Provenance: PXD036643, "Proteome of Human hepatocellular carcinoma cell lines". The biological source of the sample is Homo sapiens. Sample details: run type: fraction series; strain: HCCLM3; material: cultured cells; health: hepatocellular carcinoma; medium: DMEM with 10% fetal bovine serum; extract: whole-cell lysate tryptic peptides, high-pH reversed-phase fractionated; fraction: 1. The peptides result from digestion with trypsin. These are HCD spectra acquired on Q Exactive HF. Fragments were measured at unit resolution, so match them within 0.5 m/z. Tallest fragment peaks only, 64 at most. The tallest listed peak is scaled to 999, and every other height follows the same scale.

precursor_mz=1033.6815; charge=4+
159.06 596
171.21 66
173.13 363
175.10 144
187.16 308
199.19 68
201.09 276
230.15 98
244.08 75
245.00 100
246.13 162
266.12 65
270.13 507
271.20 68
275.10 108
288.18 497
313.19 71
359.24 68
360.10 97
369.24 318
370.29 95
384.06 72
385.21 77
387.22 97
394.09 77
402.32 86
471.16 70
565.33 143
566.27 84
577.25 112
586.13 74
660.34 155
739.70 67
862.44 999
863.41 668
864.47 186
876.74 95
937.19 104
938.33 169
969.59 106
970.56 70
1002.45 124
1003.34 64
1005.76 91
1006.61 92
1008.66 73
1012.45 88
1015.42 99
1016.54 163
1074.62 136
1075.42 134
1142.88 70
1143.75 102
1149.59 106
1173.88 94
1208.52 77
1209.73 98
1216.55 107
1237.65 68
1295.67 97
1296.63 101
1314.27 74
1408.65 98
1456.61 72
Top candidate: SVTVVEDDEDEDGDDLLHHHHGSHC[+57.0215]SSSGDPAEYN[+0.9840]LR, outside chance; SVTVVEDDEDEDGDDLLHHHHGSHC[+57.0215]SSSGDPAEYNLR via the M+1 peak, outside chance
Measured neutral mass: 4130.697 Da
Ion assignments (first sequence): 863.41 is y7; 159.06 is a2; 270.13 is b3-H2O or y2-H2O; 288.18 is y2 or b3; 369.24 is b4-H2O; 187.16 is b2; 864.47 is y7 isotope; 175.10 is y1; 1143.75 is y20²⁺; 1296.63 is y12; 1015.42 is y27³⁺; 387.22 is b4; 876.74 is y23³⁺; 370.29 is b4-H2O isotope; 1006.61 is y18²⁺; 566.27 is y4; 385.21 is y3-H2O; 1314.27 is y23²⁺; 1456.61 is y13; 359.24 is a4